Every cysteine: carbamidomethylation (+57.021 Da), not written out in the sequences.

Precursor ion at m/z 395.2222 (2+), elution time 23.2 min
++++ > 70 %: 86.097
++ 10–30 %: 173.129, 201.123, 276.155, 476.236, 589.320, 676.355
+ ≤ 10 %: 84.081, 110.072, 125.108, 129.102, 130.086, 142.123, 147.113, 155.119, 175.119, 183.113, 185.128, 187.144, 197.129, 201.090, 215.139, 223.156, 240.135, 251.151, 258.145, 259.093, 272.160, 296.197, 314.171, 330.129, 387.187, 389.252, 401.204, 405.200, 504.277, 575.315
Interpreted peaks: y1 +K = 147.113, y2 +E = 276.155, y3 +E = 405.200, y4 +A = 476.236, y5 +L = 589.320, y6 +S = 676.355, b2 +LS = 201.123, y1-H2O = 129.102, y1-NH3 = 130.086, y2-H2O = 258.145, y3-H2O = 387.187, b2-H2O = 183.113, b3-H2O = 296.197, a2 = 173.129, int. LA = 185.128, int. EE = 259.093, int. SLA = 272.160, int. LAE = 314.171, int. AEE = 330.129, int. SLAE = 401.204, imm K-NH3 = 84.081, imm L/I = 86.097
Best hit: LSLAEEK 99%
Formula: C34H60N8O13
Monoisotopic mass: 788.4280 Da
Explained intensity: 81%
Backbone bonds with an ion: 6 of 6
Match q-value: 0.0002
Source protein: Fumarate hydratase class II (fumC, Q0RCP9)
Neutral mass: 788.430 Da
Order taken from the database: none

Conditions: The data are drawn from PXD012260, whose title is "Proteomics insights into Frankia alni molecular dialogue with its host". This sample is of Frankia alni ACN14a origin. The sample: strain: ACN14a. Proteins were cut into peptides with trypsin. Run on Q Exactive.